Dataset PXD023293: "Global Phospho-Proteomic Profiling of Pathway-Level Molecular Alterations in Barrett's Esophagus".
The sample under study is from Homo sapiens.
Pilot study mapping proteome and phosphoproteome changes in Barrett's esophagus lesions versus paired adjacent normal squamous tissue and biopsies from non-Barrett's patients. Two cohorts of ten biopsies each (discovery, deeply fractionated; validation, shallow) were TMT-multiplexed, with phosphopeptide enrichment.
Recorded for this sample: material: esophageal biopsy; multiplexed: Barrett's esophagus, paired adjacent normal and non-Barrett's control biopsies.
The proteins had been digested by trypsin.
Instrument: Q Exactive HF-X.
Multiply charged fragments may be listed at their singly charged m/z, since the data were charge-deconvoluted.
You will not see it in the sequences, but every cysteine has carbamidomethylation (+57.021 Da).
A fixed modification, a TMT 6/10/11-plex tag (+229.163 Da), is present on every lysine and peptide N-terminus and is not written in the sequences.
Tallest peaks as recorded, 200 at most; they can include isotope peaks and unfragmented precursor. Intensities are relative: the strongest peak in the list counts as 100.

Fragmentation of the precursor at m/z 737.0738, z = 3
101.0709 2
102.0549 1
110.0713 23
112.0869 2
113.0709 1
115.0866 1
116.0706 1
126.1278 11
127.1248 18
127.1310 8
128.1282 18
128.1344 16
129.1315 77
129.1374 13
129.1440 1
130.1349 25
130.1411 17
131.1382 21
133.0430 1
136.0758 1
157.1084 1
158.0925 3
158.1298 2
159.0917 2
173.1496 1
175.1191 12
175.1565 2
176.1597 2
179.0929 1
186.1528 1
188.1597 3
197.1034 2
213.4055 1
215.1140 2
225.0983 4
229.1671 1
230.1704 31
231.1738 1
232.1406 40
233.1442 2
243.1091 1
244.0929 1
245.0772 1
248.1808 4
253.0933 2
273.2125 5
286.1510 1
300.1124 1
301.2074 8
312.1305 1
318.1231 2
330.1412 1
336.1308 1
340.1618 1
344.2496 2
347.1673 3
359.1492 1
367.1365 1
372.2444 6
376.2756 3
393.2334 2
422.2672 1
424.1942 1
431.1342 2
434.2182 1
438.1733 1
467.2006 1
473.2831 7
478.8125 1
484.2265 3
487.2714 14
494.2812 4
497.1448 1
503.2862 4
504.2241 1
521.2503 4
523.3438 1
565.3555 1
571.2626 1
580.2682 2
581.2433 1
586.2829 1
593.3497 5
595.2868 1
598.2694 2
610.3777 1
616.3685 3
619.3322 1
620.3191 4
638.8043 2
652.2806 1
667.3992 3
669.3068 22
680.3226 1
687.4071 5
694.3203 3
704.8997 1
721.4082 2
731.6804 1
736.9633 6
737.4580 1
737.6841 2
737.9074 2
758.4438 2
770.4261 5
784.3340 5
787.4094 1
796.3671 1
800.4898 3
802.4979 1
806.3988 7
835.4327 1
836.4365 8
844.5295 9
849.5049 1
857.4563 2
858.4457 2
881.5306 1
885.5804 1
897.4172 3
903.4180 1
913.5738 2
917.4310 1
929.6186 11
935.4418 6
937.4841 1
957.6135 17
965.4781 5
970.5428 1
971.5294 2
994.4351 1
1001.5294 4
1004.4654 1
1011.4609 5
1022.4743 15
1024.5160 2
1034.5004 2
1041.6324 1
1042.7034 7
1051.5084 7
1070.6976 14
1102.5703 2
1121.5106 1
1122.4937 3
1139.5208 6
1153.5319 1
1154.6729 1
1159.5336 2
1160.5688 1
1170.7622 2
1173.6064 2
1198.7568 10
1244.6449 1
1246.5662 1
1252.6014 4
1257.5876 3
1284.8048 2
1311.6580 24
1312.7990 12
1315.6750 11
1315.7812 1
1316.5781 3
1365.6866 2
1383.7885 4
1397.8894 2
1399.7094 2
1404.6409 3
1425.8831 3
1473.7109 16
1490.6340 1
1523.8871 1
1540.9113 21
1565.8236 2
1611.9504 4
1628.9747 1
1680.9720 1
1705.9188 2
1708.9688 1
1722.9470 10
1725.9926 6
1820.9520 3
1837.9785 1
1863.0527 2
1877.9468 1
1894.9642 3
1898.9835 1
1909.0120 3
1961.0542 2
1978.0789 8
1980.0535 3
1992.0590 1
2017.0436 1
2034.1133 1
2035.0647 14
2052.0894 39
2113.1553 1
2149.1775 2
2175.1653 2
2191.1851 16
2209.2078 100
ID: AADKLIQNLDANHDGR
Probability: 0.99
Molecular formula: C88[13C]8H159N27[15N]2O30 | Theoretical neutral mass: 2208.2017 Da | Mass error: -1.0 ppm | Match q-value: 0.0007 | Source protein: Protein S100-A16 (S100A16, Q96FQ6) | Residues: 58-73 | Neutral mass: 2208.200 Da | Order not shown by the fragments: none
Peak annotations: [(101.0709, "Q immonium"), (110.0713, "H immonium"), (112.0869, "R-NH3 immonium"), (126.1278, "reporter"), (127.1248, "reporter"), (127.1310, "reporter"), (128.1282, "reporter"), (128.1344, "reporter"), (129.1315, "reporter"), (129.1374, "reporter"), (129.1440, "reporter"), (130.1349, "reporter"), (130.1411, "reporter"), (131.1382, "reporter"), (157.1084, "y1-H2O"), (158.0925, "y1-NH3"), (175.1191, "y1"), (215.1140, "y2-NH3"), (225.0983, "internal-HD-CO"), (230.1704, "cleaved tag"), (231.1738, "cleaved tag 13C"), (232.1406, "y2"), (233.1442, "y2 13C"), (243.1091, "internal-QN"), (253.0933, "internal-HD"), (273.2125, "a1"), (301.2074, "b1"), (330.1412, "y3-NH3"), (344.2496, "a2"), (347.1673, "y3"), (367.1365, "internal-NHD"), (372.2444, "b2"), (438.1733, "internal-DANH"), (467.2006, "y4-NH3"), (484.2265, "y4"), (487.2714, "b3"), (581.2433, "y5-NH3"), (598.2694, "y5"), (652.2806, "y6-NH3"), (669.3068, "y6"), (784.3340, "y7"), (844.5295, "b4"), (897.4172, "y8"), (929.6186, "a5"), (957.6135, "b5"), (994.4351, "y9-NH3"), (1011.4609, "y9"), (1042.7034, "a6"), (1070.6976, "b6"), (1121.5106, "y10-H2O"), (1122.4937, "y10-NH3"), (1139.5208, "y10"), (1170.7622, "a7"), (1198.7568, "b7"), (1252.6014, "y11"), (1284.8048, "a8"), (1312.7990, "b8"), (1365.6866, "y12"), (1397.8894, "a9"), (1425.8831, "b9"), (1523.8871, "b10-NH3"), (1540.9113, "b10"), (1611.9504, "b11"), (1705.9188, "y13-NH3"), (1708.9688, "b12-NH3"), (1722.9470, "y13"), (1725.9926, "b12"), (1820.9520, "y14-NH3"), (1837.9785, "y14"), (1863.0527, "b13"), (1909.0120, "y15"), (1961.0542, "b14-NH3"), (1978.0789, "b14"), (2209.2078, "prec")]